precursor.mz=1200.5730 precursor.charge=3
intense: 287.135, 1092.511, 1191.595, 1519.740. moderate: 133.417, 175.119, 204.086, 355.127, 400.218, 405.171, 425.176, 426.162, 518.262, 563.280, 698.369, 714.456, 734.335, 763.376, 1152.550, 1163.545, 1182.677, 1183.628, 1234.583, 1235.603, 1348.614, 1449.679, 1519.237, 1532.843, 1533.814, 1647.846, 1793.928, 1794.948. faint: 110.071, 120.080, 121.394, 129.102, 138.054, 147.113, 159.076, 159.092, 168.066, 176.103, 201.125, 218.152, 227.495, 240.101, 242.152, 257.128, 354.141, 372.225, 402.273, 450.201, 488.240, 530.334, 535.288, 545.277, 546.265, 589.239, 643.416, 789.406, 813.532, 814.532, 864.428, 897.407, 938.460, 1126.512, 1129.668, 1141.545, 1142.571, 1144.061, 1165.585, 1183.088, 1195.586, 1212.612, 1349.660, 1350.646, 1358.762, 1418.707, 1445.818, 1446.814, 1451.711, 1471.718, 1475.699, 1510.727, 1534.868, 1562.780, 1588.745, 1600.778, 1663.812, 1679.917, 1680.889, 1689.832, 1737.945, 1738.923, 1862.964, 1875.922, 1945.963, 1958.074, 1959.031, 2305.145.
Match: TGQLYPFSLSSDPHSATFTLTNAAPMTPSFQER
Match confidence: 90%
Modifications: none
Protein's organism: Bos taurus
Precursor neutral mass: 3598.697 Da
Residues whose order the peaks leave open: T1-G2, P6-D12, P13-F18, P25-M26, P28-E32
Marked peaks: imm H = 110.071; imm F = 120.080; b2 = 159.076; y1 = 175.119; b3 = 287.135; a4 = 372.225; b4 = 400.218; a5 = 535.288; b5-H2O = 545.277; b5-NH3 = 546.265; b5 = 563.280; y6 = 763.376; b7-H2O = 789.406; y7 = 864.428; y9 = 1092.511; y21-NH3 2+ = 1144.061; y21 2+ = 1152.550; y10 = 1163.545; y11 = 1234.583; y12 = 1348.614; y13 = 1449.679; y28-NH3 2+ = 1510.727; y28 2+ = 1519.237; y28 2+ isotope = 1519.740; y14 = 1562.780; y29 2+ = 1600.778; y15 = 1663.812

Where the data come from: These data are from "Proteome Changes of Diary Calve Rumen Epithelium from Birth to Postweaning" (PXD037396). Taxonomy: Bos taurus. Conditions of this sample: strain: Holstein; material: rumen epithelium. The protease here was trypsin. Acquired on Q Exactive HF with HCD.